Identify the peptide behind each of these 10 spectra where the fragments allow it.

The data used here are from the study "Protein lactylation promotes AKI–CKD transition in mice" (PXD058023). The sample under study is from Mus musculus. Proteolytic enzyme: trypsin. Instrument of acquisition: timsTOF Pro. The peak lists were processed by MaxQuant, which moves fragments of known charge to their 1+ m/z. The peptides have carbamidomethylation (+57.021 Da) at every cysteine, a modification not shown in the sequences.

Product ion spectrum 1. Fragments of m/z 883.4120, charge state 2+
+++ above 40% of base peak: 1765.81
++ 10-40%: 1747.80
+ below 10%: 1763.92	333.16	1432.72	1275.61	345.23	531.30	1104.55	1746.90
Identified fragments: 345.23 -> y3 +AVR, 531.30 -> y4 +W, 1275.61 -> y11, 333.16 -> b3 +QGF, 1765.81 -> prec
Top candidate: QGFASGDGDK[hydroxyisobutyryl]DAWAVR (possible, 40%)

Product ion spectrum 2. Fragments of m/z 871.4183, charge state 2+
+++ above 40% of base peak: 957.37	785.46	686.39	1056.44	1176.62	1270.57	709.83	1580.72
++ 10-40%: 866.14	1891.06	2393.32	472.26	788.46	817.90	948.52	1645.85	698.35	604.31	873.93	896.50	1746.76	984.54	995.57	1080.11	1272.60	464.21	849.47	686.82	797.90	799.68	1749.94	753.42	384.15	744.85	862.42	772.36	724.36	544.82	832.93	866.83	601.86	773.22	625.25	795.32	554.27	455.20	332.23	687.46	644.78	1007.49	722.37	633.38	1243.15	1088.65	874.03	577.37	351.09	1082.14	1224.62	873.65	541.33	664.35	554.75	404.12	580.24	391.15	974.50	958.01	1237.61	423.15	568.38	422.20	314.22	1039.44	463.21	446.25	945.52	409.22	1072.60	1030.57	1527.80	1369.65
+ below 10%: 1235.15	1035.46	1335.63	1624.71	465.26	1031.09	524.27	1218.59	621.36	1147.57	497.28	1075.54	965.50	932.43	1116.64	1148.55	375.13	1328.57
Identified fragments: 463.21 -> y4, 957.37 -> y8, 1056.44 -> y9 +V, 1270.57 -> y10 +K[hydroxyisobutyryl], 1369.65 -> y11 +V, 472.26 -> b4, 686.39 -> b5 +K[hydroxyisobutyryl], 785.46 -> b6 +V, 948.52 -> b7 +Y, 1147.57 -> b9-NH3, 862.42 -> prec-H2O^2, 404.12 -> int(DGAC)
Top candidate: LCVVK[hydroxyisobutyryl]VYSEDGACR (possible, 40%)

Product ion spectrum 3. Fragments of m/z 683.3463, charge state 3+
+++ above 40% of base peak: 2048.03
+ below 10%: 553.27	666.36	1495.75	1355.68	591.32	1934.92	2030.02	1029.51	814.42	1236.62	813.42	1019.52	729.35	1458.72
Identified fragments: 553.27 -> y4, 666.36 -> y5 +L, 813.42 -> y6 +F, 1029.51 -> y8 +SE, 729.35 -> y11^2 +PW[Dioxidation]L, 1934.92 -> y15, 591.32 -> b5, 1019.52 -> b8 +PW[Dioxidation]L, 1495.75 -> b12
Top candidate: IHKPDPW[Dioxidation]LSEFLSQYR (possible, 40%)

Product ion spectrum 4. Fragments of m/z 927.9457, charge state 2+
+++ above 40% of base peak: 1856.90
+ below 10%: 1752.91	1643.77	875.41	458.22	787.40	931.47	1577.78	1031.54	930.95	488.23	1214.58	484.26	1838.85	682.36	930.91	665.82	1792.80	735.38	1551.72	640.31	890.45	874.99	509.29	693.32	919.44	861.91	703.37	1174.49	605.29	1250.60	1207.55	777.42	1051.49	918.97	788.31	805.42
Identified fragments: 488.23 -> y4, 890.45 -> y7 +TSK[hydroxyisobutyryl], 1250.60 -> y10 +SLC, 458.22 -> b4, 605.29 -> b5 +F, 805.42 -> b7 +SL, 875.41 -> y14-H2O^2, 787.40 -> b7-H2O, 919.44 -> prec-NH3^2
Top candidate: SQIEFSLCTSK[hydroxyisobutyryl]DPEK (unlikely, 30%)

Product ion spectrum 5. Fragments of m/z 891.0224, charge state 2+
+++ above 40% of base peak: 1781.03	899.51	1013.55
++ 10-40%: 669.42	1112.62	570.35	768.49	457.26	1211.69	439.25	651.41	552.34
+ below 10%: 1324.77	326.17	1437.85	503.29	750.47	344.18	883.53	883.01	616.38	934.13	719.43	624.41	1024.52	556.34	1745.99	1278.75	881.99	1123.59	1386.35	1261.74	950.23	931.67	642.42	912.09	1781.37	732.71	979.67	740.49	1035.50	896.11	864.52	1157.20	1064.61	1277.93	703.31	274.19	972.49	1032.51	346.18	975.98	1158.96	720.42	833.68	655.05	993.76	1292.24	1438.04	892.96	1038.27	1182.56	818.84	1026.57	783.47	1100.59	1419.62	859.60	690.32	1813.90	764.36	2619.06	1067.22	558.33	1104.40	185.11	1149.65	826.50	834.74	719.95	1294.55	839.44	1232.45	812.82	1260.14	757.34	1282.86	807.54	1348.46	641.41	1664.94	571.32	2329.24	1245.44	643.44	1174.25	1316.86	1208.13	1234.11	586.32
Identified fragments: 274.19 -> y2 +VR, 503.29 -> y4 +TQ, 616.38 -> y5 +L, 899.51 -> y7 +PW, 1013.55 -> y8 +N, 1112.62 -> y9 +V, 1211.69 -> y10 +V, 1324.77 -> y11 +L, 1437.85 -> y12 +L, 719.43 -> y12^2, 826.50 -> y13^2 +K[hydroxyisobutyryl], 344.18 -> b2 +EK[hydroxyisobutyryl], 457.26 -> b3 +L, 570.35 -> b4 +L, 669.42 -> b5 +V, 768.49 -> b6 +V, 1278.75 -> b10, 326.17 -> b2-H2O, 439.25 -> b3-H2O, 552.34 -> b4-H2O, 651.41 -> b5-H2O, 750.47 -> b6-H2O, 864.52 -> b7-H2O, 740.49 -> a6, 1781.03 -> prec
Top candidate: EK[hydroxyisobutyryl]LLVVNPWLTQVR (probable, 85%)
PTMs: hydroxyisobutyrylation on K2
Calculated mass: 1780.0247 Da
Mass error: +3.1 ppm
Bonds covered: 10 of 13
Source protein: Low-density lipoprotein receptor-related protein 2 (Lrp2, A2ARV4)
Location: 4308-4321

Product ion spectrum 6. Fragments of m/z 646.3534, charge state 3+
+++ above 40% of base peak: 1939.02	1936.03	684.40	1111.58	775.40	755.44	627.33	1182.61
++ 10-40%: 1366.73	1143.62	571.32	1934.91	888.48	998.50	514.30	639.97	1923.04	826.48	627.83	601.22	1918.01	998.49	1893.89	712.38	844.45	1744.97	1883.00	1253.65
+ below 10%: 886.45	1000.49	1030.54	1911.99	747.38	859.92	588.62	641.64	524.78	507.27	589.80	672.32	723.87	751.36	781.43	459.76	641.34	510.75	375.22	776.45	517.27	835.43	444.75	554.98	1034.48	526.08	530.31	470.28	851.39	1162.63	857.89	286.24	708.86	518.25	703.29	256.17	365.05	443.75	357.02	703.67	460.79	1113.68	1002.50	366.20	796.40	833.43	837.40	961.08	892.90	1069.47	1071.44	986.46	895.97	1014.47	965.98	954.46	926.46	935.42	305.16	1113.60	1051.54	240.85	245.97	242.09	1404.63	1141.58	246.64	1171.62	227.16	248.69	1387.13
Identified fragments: 514.30 -> y4, 571.32 -> y5 +G, 684.40 -> y6 +L, 755.44 -> y7 +A, 826.48 -> y8 +A, 470.28 -> y9^2 +I, 998.50 -> b8, 1111.58 -> b9 +I, 1182.61 -> b10 +A, 1253.65 -> b11 +A, 627.33 -> b11^2, 1366.73 -> b12 +L, 712.38 -> b13^2 +G, 256.17 -> int(AIA)
Top candidate: YIHDK[hydroxyisobutyryl]SPAIAALGPIER (unlikely, 35%)

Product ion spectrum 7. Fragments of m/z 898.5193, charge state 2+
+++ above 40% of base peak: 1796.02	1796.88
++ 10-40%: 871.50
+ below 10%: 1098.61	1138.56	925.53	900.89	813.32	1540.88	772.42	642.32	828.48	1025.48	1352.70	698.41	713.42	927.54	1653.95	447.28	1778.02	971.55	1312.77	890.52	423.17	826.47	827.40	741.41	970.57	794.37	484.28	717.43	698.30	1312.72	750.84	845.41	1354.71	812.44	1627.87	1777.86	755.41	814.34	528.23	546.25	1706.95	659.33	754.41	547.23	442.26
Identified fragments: 871.50 -> y8, 970.57 -> y9 +V, 1098.61 -> y10 +Q, 1312.77 -> y11 +K[hydroxyisobutyryl], 713.42 -> y12^2 +L, 1540.88 -> y13 +D, 1653.95 -> y14 +L, 484.28 -> b5, 698.41 -> b6 +K[hydroxyisobutyryl], 826.47 -> b7 +Q, 925.53 -> b8 +V, 1706.95 -> y15-H2O, 1796.02 -> prec
Top candidate: AALDLK[hydroxyisobutyryl]QVPSQIAVTR (possible, 40%)

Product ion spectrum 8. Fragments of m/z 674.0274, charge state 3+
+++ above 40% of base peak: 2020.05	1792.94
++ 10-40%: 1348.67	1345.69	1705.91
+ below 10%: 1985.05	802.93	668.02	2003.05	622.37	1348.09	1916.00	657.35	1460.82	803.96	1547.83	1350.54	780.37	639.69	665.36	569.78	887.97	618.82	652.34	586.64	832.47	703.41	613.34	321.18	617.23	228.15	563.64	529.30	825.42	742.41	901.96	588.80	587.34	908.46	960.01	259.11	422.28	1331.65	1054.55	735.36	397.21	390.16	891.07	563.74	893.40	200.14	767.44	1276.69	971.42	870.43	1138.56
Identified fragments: 422.28 -> y3 +KFK, 665.36 -> y5 +QD, 780.37 -> y6 +D, 1460.82 -> y12, 1547.83 -> y13 +S, 802.93 -> y14^2 +G, 1705.91 -> y15 +T, 1792.94 -> y16 +S, 887.97 -> y16-H2O^2, 825.42 -> b9-NH3, 200.14 -> a2, 668.02 -> prec-H2O^3
Top candidate: NLSTGSGKPK[hydroxyisobutyryl]AIDQDKFK (unlikely, 20%); or NLSTGSGK[hydroxyisobutyryl]PKAIDQDKFK (unlikely, 15%)
Too few site-determining ions to place the modification firmly.

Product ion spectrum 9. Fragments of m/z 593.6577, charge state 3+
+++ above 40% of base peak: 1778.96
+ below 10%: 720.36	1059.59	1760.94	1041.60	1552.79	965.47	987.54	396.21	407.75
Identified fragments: 720.36 -> y6, 396.21 -> y7^2 +A, 965.47 -> y9 +SS, 1552.79 -> y13, 407.75 -> b6^2, 1059.59 -> b9 +SSA, 1041.60 -> b9-H2O, 1778.96 -> prec
Top candidate: LLHK[hydroxyisobutyryl]HVSSAPEFATR (unlikely, 35%)

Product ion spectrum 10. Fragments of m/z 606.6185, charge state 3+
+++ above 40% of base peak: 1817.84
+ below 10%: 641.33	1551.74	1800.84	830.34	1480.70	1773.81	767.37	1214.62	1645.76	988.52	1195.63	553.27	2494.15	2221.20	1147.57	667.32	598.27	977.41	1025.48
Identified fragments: 641.33 -> y4, 988.52 -> y7 +FTV, 667.32 -> y10^2 +ETD, 1480.70 -> y11 +F, 1551.74 -> y12 +A, 830.34 -> b7, 977.41 -> b8 +F, 767.37 -> y12-H2O^2, 1817.84 -> prec
Top candidate: HEAFETDFTVHK[hydroxyisobutyryl]DR (unlikely, 35%)